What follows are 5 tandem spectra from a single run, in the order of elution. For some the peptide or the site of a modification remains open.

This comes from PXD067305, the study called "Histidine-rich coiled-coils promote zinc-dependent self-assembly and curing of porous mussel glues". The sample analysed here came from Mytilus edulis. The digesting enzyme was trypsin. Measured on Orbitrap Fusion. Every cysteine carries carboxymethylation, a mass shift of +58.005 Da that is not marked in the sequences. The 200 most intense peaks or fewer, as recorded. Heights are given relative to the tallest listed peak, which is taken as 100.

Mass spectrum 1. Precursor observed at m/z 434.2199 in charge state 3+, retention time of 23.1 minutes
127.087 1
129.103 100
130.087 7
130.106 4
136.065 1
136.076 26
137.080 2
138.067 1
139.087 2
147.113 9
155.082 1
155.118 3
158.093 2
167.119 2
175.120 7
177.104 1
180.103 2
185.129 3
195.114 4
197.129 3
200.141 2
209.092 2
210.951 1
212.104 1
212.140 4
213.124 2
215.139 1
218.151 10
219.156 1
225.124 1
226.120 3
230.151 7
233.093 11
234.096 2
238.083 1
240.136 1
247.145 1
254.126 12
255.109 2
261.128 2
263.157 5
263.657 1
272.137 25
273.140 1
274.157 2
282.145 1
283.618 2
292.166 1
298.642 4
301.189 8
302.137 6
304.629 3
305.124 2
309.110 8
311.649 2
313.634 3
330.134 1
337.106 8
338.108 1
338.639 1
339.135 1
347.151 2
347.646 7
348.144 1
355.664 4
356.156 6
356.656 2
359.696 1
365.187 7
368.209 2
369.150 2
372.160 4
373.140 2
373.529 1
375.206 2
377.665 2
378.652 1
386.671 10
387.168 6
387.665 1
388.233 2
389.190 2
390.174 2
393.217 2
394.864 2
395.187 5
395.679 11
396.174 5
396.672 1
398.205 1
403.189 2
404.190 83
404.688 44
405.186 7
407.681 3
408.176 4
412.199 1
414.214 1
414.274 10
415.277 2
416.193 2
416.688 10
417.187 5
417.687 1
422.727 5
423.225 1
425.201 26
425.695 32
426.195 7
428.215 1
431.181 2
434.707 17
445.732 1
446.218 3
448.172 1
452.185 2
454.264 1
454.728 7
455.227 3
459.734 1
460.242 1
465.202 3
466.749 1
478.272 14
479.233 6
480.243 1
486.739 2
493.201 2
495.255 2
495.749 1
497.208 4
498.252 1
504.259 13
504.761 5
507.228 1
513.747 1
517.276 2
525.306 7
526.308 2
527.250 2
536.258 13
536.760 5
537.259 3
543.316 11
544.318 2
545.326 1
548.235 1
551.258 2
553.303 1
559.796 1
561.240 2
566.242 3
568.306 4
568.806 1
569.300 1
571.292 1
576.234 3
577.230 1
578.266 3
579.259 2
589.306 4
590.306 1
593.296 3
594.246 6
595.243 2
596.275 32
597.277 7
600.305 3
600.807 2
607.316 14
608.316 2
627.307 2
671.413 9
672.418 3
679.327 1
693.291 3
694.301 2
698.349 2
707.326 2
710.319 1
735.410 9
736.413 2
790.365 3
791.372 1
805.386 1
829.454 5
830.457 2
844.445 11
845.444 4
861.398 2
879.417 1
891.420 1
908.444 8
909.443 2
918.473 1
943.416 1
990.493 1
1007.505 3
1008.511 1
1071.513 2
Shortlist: no confident match

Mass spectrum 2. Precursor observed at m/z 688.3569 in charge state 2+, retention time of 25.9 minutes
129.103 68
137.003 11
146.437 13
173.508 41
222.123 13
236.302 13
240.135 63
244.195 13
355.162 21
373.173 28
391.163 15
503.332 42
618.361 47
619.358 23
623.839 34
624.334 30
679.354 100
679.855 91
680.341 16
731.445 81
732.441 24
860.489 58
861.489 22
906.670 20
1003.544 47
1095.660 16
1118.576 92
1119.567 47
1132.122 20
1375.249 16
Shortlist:
1. EKDE(me)EIDSIRK: probable
Matched intensity: 73%
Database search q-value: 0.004
Fragment assignments:
129.103: y(1)-H2O
240.135: b(2)-H2O
355.162: b(3)-H2O
373.173: b(3)
503.332: y(4)
618.361: y(5)
623.839: y(10)(2+)
679.354: p-H2O(2+)
679.855: p-H2O(2+) 13C
731.445: y(6)
732.441: y(6) 13C
860.489: y(7)
861.489: y(7) 13C
1003.544: y(8)
1118.576: y(9)

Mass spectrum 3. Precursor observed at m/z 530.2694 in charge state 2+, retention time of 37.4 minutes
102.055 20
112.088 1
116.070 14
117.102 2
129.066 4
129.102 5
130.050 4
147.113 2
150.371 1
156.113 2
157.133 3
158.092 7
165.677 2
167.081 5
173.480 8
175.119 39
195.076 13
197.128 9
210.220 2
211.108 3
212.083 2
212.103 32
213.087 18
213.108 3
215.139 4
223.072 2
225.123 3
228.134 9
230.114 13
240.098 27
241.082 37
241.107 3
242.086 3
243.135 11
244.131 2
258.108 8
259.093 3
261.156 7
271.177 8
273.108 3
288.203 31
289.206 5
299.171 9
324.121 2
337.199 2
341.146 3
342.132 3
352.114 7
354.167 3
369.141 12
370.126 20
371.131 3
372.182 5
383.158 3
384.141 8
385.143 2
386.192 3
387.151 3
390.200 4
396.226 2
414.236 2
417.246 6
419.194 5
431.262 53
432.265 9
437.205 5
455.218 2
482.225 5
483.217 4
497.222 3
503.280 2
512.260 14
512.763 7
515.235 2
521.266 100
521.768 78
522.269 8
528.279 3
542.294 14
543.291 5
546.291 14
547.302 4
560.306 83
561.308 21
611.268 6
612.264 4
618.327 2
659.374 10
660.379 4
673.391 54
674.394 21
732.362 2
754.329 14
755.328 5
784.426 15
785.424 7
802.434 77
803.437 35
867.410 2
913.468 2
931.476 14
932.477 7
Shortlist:
1. QEELEE(me)IR: probable
Matched intensity: 75%
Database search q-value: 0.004
Fragment assignments:
102.055: immonium E
112.088: immonium R-NH3
158.092: y(1)-NH3
175.119: y(1)
215.139: int(EL-CO)
225.123: int(EL-H2O)
230.114: a(2)
240.098: b(2)-H2O
241.082: b(2)-NH3
242.086: b(2)-NH3 13C
243.135: int(EL)
258.108: b(2)
259.093: int(EE)
271.177: y(2)-NH3
273.108: int(EE(me))
288.203: y(2)
289.206: y(2) 13C
337.199: y(5)(2+)
369.141: b(3)-H2O
370.126: b(3)-NH3
371.131: b(3)-NH3 13C
386.192: int(LEE(me))
387.151: b(3)
414.236: y(3)-NH3
431.262: y(3)
432.265: y(3) 13C
482.225: b(4)-H2O
515.235: int(ELEE(me))
521.266: p-H2O(2+)
521.768: p-H2O(2+) 13C
522.269: p-H2O(2+) 13C2
542.294: y(4)-H2O
560.306: y(4)
561.308: y(4) 13C
611.268: b(5)-H2O
673.391: y(5)
674.394: y(5) 13C
754.329: b(6)-H2O
755.328: b(6)-H2O 13C
784.426: y(6)-H2O
785.424: y(6)-H2O 13C
802.434: y(6)
803.437: y(6) 13C
867.410: b(7)-H2O
913.468: y(7)-H2O
931.476: y(7)
932.477: y(7) 13C

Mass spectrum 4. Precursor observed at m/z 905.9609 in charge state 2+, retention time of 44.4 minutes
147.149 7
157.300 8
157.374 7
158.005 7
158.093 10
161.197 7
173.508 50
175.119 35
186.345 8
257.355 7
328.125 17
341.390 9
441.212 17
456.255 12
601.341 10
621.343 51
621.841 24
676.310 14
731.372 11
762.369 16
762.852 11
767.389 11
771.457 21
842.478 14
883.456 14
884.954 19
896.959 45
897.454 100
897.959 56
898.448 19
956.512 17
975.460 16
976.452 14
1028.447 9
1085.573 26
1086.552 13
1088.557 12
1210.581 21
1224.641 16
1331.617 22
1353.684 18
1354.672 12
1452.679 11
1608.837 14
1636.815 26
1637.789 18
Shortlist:
1. (fo)-NANLERENAGLQNALR: probable
Matched intensity: 62%
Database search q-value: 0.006
Fragment assignments:
158.093: y(1)-NH3
175.119: y(1)
328.125: b(3)
441.212: b(4)
456.255: y(4)-NH3
601.341: y(5)
621.343: y(11)(2+)
621.841: y(11)(2+) 13C
762.369: b(14)(2+)
771.457: y(7)
842.478: y(8)
896.959: p-H2O(2+)
897.454: p-NH3(2+)
897.959: p-NH3(2+) 13C
956.512: y(9)
1085.573: y(10)
1210.581: b(11)
1224.641: y(11)-NH3
1353.684: y(12)-NH3
1452.679: b(13)
1636.815: b(15)

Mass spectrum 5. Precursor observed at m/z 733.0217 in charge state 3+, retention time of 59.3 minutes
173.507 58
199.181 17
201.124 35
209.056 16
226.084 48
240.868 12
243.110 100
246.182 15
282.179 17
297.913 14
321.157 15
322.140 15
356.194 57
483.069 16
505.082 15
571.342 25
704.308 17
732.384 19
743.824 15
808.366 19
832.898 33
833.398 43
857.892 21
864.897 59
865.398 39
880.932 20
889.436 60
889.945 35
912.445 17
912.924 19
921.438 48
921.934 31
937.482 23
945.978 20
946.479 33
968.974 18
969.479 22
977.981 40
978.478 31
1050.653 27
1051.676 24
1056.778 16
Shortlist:
1. NQLIIEIDSLQAM(ox)NDGLQK with a calcium ion in place of two protons (+37.947 Da); the site is not settled: uncertain
Fragment assignments:
201.124: int(SL)
226.084: b(2)-NH3
243.110: b(2)
356.194: b(3)
832.898: y(15)-CH4SO(2+)
833.398: y(15)-CH4SO(2+) 13C
864.897: y(15)(2+)
865.398: y(15)(2+) 13C
889.436: y(16)-CH4SO(2+)
889.945: y(16)-CH4SO(2+) 13C
912.924: y(16)-NH3(2+)
921.438: y(16)(2+)
921.934: y(16)(2+) 13C
945.978: y(17)-CH4SO(2+)
946.479: y(17)-CH4SO(2+) 13C
968.974: y(17)-H2O(2+)
969.479: y(17)-H2O(2+) 13C
977.981: y(17)(2+)
978.478: y(17)(2+) 13C